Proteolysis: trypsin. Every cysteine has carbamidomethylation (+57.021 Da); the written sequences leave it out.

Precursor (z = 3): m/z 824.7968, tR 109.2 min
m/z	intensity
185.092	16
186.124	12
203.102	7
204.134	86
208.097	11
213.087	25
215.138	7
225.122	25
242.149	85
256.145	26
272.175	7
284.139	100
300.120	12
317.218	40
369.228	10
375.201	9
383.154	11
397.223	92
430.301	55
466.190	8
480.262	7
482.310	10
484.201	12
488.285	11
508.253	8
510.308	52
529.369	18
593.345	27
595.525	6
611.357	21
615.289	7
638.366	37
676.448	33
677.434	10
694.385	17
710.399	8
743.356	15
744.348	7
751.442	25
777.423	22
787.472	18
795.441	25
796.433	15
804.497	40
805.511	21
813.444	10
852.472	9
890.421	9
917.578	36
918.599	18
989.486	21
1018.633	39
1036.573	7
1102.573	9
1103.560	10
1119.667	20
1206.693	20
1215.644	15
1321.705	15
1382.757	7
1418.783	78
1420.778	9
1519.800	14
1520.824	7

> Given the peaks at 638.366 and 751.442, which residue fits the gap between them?
Taking the difference yields 113.076, in agreement with leucine or isoleucine (L/I), residue mass 113.084.

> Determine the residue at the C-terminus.
Lysine, symbol K.

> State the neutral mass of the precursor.
Taking the proton mass 1.00728 off the m/z and then multiplying by 3 gives 2471.369 Da.

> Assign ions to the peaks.
y2+ +GK 204.134; y3+ +I 317.218; y4+ +L 430.301; y5+ +V 529.369; y7+ +QF 804.497; y8+ +L 917.578; y9+ +T 1018.633; y10+ +T 1119.667; y11+ +S 1206.693; y13+ +PD 1418.783; b2+ +IQ 242.149; b5+ +PWI 638.366; b6+ +L 751.442; y2-H2O+ 186.124; y7-NH3+ 787.472; y16-H2O++ 852.472; b2-NH3+ 225.122; b4-NH3+ 508.253; b9-H2O+ 1036.573; int. PD-CO 185.092; int. TT 203.102; int. PD 213.087; int. LT 215.138; int. PW-CO 256.145; int. PW 284.139; int. PDS 300.120; int. QFV 375.201; int. PWI 397.223; int. LQFV 488.285; int. PWIL 510.308; int. PWILT 611.357

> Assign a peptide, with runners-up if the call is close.
IQPWILTTTPDSTTLQFVLIGK
P(correct): 0.99

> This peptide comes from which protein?
Vacuolar protein sorting/targeting protein 10 (SMACR_04327, A0A8S9A505), residues 512 to 533.